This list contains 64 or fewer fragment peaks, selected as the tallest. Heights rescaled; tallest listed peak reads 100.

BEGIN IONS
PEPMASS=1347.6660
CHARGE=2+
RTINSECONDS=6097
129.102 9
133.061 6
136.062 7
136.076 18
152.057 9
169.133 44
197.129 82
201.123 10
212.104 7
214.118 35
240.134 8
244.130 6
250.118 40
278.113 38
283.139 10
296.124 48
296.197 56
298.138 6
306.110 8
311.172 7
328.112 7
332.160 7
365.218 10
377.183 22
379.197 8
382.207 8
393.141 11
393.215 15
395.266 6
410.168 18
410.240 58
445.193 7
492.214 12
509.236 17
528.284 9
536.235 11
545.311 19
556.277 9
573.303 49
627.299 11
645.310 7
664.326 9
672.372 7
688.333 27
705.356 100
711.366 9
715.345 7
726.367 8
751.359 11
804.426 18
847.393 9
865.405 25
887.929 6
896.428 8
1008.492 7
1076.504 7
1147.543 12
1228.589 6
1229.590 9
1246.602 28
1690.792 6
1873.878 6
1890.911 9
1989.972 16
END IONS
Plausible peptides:
1) YSGVEKSNPNAVSLEDTVVPVVNYN - almost certain, 99%
Molecular formula: C118H184N30O42 | Theoretical neutral mass: 2693.3184 Da | Mass error: -0.4 ppm | Matched intensity: 79% | Bond coverage: 15 of 24 | Protein match: Dipeptidyl-peptidase 5 (AFUA_2G09030, P0C959) | Residues: 697-721 | Order not fixed by the main ion series: Y1-E5, P9-N10, S13-D16, P20-V21
Explained peaks:
| m/z | ion |
|---|---|
| 133.061 | y1 |
| 136.076 | imm(Y) |
| 169.133 | internal VP-CO |
| 197.129 | internal VP |
| 201.123 | internal SL |
| 212.104 | internal NP |
| 214.118 | internal VN |
| 244.130 | internal SGV |
| 278.113 | y2-H2O |
| 283.139 | internal PNA |
| 296.124 | y2 |
| 296.197 | internal VVP |
| 377.183 | internal VNY |
| 382.207 | internal PNAV |
| 393.141 | y3-NH3 |
| 395.266 | internal VVPV |
| 410.168 | y3 |
| 410.240 | internal PVVN |
| 445.193 | internal SLED |
| 492.214 | y4-NH3 |
| 509.236 | y4 |
| 536.235 | b5 |
| 573.303 | internal PVVNY |
| 664.326 | b6 |
| 688.333 | y6-NH3 |
| 705.356 | y6 |
| 715.345 | b14-NH3++ |
| 751.359 | b7 |
| 804.426 | y7 |
| 847.393 | b8-H2O |
| 865.405 | b8 |
| 896.428 | b17++ |
| 1076.504 | b10 |
| 1147.543 | b11 |
| 1228.589 | b12-H2O |
| 1229.590 | b12-NH3 |
| 1246.602 | b12 |
| 1690.792 | b16 |
| 1873.878 | b18-NH3 |
| 1890.911 | b18 |
| 1989.972 | b19 |

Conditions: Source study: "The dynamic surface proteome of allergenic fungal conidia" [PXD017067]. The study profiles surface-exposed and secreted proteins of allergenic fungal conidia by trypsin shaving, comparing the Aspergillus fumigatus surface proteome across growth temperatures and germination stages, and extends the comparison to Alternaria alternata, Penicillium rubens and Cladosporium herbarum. Experimental condition: strain: CEA10; material: resting conidia. Proteolysis was carried out with trypsin. Run on Q Exactive.